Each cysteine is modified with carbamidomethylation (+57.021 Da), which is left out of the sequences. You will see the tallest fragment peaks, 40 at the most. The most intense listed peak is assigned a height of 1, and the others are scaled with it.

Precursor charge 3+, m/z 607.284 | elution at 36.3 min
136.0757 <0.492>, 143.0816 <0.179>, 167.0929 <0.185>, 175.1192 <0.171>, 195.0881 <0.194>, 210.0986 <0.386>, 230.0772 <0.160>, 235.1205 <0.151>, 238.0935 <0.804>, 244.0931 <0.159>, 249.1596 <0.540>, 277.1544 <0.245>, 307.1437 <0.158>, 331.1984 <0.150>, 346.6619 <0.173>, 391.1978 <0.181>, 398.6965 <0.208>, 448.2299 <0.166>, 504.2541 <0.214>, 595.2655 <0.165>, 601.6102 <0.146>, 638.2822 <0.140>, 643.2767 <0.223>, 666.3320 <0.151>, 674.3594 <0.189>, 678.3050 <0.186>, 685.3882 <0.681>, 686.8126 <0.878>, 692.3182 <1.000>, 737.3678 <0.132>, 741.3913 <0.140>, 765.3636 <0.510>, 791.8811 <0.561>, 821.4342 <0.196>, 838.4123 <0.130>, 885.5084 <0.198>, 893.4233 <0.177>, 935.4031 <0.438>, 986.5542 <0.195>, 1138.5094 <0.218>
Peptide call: [+43.0058]-GHPIPHGGMQGGFGGQSR, 99%
Mods: carbamylation on the N-terminus
Chemical formula: C76H114N28O23S
Neutral mass: 1818.830 Da
Order not shown by the fragments: G1-H2, P3-I4, G11-F13, G14-S17
Fragment annotation:
m/z 175.1192: y1
m/z 504.2541: y5
m/z 765.3636: y8
m/z 893.4233: y9
m/z 1138.5094: y12
m/z 638.2822: y13^2
m/z 686.8126: y14^2
m/z 791.8811: y16^2
m/z 238.0935: b2
m/z 448.2299: b4
m/z 398.6965: b8^2
m/z 678.3050: b14-H2O^2
m/z 210.0986: a2
m/z 601.6102: precursor-NH3^3
m/z 167.0929: internal-HG-CO
m/z 195.0881: internal-HG
m/z 235.1205: internal-HP

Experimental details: In terms of species, the sample is from Homo sapiens. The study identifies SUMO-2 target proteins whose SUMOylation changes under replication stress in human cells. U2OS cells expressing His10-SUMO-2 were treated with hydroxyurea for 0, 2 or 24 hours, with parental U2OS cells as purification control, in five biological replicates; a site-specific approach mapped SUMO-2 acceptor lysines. Recorded for this sample: strain: U2OS; treatment: hydroxyurea; time: 2 h; extract: His10-SUMO-2 conjugate purification (denaturing). Protein digestion was performed with trypsin. Fragmentation technique: HCD.